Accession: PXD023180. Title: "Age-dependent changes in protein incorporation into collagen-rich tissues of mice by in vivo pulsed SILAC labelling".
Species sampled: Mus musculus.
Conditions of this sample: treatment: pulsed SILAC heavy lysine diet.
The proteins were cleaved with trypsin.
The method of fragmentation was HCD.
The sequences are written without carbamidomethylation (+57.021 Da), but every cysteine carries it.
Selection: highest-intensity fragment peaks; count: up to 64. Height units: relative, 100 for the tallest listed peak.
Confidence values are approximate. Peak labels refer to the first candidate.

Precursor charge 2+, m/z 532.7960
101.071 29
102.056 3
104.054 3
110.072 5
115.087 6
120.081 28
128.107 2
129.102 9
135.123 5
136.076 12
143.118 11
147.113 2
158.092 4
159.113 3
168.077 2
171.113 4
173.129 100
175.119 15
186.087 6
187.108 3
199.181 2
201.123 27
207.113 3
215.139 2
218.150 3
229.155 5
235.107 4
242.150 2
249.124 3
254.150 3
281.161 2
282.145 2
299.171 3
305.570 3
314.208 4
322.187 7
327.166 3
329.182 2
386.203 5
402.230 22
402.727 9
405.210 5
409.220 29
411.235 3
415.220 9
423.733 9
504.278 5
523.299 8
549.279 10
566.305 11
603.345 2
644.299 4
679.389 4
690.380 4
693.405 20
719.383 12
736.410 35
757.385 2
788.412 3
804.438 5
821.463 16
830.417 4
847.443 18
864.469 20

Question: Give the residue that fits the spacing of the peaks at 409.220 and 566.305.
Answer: They sit 157.085 apart, and that matches arginine (R) with citrullination (residue mass 157.085).

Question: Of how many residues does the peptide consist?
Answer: A total of 9 residues.

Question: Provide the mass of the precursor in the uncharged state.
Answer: 1063.577 Da, from (m/z − 1.00728) × 2.

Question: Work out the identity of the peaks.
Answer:
175.119 → y(1)
322.187 → y(2)
409.220 → y(3)
566.305 → y(4)
679.389 → y(5)
736.410 → y(6)
864.469 → y(7)
201.123 → b(2)
329.182 → b(3)
386.203 → b(4)
158.092 → y(1)-NH3
549.279 → y(4)-NH3
719.383 → y(6)-NH3
847.443 → y(7)-NH3
423.733 → y(7)-H2O²⁺
173.129 → a(2)
143.118 → int. GI-CO
171.113 → int. GI
186.087 → int. QG
207.113 → int. SF-CO
235.107 → int. SF
242.150 → int. LQ
299.171 → int. LQG
101.071 → immonium Q
120.081 → immonium F

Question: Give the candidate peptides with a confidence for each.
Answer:
1. SLQGIR[Deamidated]SFR, 90%

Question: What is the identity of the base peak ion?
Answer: The ion a(2) accounts for m/z 173.129: the first 2 residues (SL), charge 1+, minus CO.

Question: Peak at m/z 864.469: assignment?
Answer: For m/z 864.469, the assignment is y(7): the last 7 residues (QGIRSFR), charge 1+.

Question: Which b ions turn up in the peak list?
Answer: b2, b3 and b4.